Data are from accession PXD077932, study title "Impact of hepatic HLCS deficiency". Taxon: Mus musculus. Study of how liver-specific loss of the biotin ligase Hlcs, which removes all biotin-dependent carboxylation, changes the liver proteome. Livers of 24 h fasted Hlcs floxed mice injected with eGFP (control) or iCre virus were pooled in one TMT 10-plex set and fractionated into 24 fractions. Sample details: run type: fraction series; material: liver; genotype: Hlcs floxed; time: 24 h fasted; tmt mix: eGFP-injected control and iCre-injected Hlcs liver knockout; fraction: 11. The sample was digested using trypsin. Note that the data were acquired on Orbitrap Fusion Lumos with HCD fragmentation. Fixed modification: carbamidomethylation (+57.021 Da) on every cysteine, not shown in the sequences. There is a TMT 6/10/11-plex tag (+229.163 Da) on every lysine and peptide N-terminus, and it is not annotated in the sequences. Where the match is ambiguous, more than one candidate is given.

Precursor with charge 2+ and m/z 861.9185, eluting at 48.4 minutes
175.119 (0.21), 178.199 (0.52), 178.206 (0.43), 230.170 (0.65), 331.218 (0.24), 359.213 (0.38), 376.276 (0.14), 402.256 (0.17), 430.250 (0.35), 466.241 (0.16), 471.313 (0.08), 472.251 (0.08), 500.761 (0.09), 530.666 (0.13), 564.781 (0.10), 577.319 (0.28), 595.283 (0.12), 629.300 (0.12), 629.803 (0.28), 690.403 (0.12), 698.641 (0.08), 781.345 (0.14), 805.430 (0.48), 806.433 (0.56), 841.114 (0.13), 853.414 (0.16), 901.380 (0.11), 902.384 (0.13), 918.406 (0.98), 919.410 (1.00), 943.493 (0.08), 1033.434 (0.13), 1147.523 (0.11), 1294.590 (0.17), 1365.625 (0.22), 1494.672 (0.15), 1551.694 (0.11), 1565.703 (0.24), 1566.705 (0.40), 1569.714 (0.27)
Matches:
* EAFIDHGEEFSGR (confidence 99%)
Chemical formula: C73[13C]4H112N19[15N]O25; Mass error: +0.7 ppm; Explained intensity: 56%; Backbone bonds with an ion: 9 of 12; Source protein: Cytochrome P450, family 2, subfamily c, polypeptide 67 (Cyp2c67, Q569X9); Location: 85-97; Precursor neutral mass: 1721.822 Da
Annotated peaks: 175.119 y1, 230.170 intact tag, 331.218 a1, 359.213 b1, 402.256 a2, 430.250 b2, 466.241 y4, 564.781 b8^2, 577.319 b3, 595.283 y5, 629.300 b9^2, 690.403 b4, 781.345 y7, 805.430 b5, 901.380 y8-NH3, 918.406 y8, 919.410 y8 13C, 1033.434 y9